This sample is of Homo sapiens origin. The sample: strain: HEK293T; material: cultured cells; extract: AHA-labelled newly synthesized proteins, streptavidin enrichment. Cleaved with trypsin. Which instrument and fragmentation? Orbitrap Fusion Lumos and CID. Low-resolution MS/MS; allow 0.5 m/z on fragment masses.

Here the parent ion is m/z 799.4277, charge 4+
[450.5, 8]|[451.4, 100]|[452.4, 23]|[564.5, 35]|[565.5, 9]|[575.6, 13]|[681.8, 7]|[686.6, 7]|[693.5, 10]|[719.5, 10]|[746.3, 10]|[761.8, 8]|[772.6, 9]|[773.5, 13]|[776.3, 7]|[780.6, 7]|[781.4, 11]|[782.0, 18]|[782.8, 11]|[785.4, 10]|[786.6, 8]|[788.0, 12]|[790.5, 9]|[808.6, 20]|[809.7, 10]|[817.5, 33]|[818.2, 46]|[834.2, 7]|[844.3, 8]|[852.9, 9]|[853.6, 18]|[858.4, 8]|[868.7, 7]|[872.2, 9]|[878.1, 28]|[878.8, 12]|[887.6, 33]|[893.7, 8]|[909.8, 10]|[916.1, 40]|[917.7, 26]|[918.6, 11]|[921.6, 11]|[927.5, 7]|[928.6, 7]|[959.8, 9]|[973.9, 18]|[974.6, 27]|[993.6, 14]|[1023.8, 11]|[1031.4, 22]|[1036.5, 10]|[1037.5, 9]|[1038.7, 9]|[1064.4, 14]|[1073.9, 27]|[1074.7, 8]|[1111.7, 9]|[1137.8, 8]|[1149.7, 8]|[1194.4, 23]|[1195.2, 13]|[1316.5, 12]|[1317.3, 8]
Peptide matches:
  [TMTpro]-LDGETTDLQDQIAELQAQIDELK[TMTpro] - 0.99
Monoisotopic mass: 3193.6851 Da; Mass error: -1.1 ppm; Intensity explained: 43%; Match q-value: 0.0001; Protein match: Myosin-10 (MYH10, P35580); Position in protein: 1060-1082; Precursor neutral mass: 3193.682 Da; Residues the ladder does not order: L1-E4, T5-D7, D10-I12, L15-A17, Q18-I19
Explained peaks:
[450.5, 8] (?)|[451.4, 100] (y_1)|[452.4, 23] (y_1 M+1)|[564.5, 35] (y_2)|[565.5, 9] (y_2 M+1)|[575.6, 13] (?)|[681.8, 7] (y_9(2+))|[686.6, 7] (?)|[693.5, 10] (y_3)|[719.5, 10] (b_4)|[746.3, 10] (?)|[761.8, 8] (?)|[772.6, 9] (?)|[773.5, 13] (?)|[776.3, 7] (?)|[780.6, 7] (?)|[781.4, 11] (y_11(2+))|[782.0, 18] (?)|[782.8, 11] (?)|[785.4, 10] (?)|[786.6, 8] (?)|[788.0, 12] (?)|[790.5, 9] (y_4-H2O)|[808.6, 20] (y_4)|[809.7, 10] (y_4 M+1)|[817.5, 33] (b_12(2+))|[818.2, 46] (?)|[834.2, 7] (?)|[844.3, 8] (?)|[852.9, 9] (b_13(2+))|[853.6, 18] (?)|[858.4, 8] (?)|[868.7, 7] (?)|[872.2, 9] (?)|[878.1, 28] (?)|[878.8, 12] (?)|[887.6, 33] (?)|[893.7, 8] (?)|[909.8, 10] (?)|[916.1, 40] (?)|[917.7, 26] (b_14(2+))|[918.6, 11] (?)|[921.6, 11] (y_5 or b_6)|[927.5, 7] (?)|[928.6, 7] (?)|[959.8, 9] (y_14(2+))|[973.9, 18] (?)|[974.6, 27] (?)|[993.6, 14] (?)|[1023.8, 11] (y_15(2+))|[1031.4, 22] (?)|[1036.5, 10] (b_7)|[1037.5, 9] (?)|[1038.7, 9] (?)|[1064.4, 14] (?)|[1073.9, 27] (b_17(2+))|[1074.7, 8] (?)|[1111.7, 9] (?)|[1137.8, 8] (?)|[1149.7, 8] (b_8)|[1194.4, 23] (b_19(2+))|[1195.2, 13] (?)|[1316.5, 12] (b_21(2+))|[1317.3, 8] (?)